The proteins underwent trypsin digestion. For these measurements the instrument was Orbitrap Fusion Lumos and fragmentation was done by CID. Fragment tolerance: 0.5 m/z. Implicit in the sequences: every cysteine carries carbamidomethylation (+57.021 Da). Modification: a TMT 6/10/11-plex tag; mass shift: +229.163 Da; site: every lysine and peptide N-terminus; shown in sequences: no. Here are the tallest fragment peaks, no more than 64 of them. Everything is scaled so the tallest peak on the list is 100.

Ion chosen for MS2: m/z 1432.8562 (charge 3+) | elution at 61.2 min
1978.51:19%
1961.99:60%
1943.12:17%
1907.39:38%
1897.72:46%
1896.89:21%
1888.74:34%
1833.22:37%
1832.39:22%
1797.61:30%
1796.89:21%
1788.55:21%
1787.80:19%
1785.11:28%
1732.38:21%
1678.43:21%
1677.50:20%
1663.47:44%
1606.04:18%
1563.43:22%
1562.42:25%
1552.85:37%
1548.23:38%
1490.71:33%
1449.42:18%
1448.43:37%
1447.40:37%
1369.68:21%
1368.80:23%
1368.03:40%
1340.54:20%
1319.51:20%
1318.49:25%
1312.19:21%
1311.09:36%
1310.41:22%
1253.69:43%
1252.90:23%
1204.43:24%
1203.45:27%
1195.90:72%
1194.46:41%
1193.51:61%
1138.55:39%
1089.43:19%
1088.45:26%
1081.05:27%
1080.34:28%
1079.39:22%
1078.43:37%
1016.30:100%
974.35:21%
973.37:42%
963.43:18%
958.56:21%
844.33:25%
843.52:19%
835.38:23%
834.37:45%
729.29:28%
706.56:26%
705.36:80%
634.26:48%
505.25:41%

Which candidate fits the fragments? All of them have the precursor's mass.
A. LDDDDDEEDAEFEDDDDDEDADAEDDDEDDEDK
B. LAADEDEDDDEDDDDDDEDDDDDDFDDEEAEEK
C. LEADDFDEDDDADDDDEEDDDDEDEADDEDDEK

Result: B, LAADEDEDDDEDDDDDDEDDDDDDFDDEEAEEK. Series b and y, matched ions: 0 for A, 26 for B and 2 for C.

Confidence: 99%
Fragment assignments: 505.25 y2 | 634.26 y3 | 705.36 y4 | 834.37 y5 | 963.43 y6 | 1078.43 y7 | 1193.51 y8 | 1340.54 y9 | 843.52 y12²⁺ | 958.56 y14²⁺ | 1080.34 y16²⁺ | 1195.90 y18²⁺ | 1252.90 y19²⁺ | 1310.41 y20²⁺ | 1368.03 y21²⁺ | 729.29 b5 | 844.33 b6 | 973.37 b7 | 1088.45 b8 | 1203.45 b9 | 1318.49 b10 | 1447.40 b11 | 1562.42 b12 | 1677.50 b13 | 1552.85 b25²⁺ | 1732.38 b28²⁺ | 1796.89 b29²⁺ | 1832.39 b30²⁺ | 1896.89 b31²⁺ | 1787.80 b29-H2O²⁺ | 835.38 y5 M+1 | 974.35 b7 M+1 | 1079.39 y7 M+1 | 1089.43 b8 M+1 | 1194.46 y8 M+1 | 1204.43 b9 M+1 | 1319.51 b10 M+1 | 1448.43 b11 M+1 | 1563.43 b12 M+1 | 1678.43 b13 M+1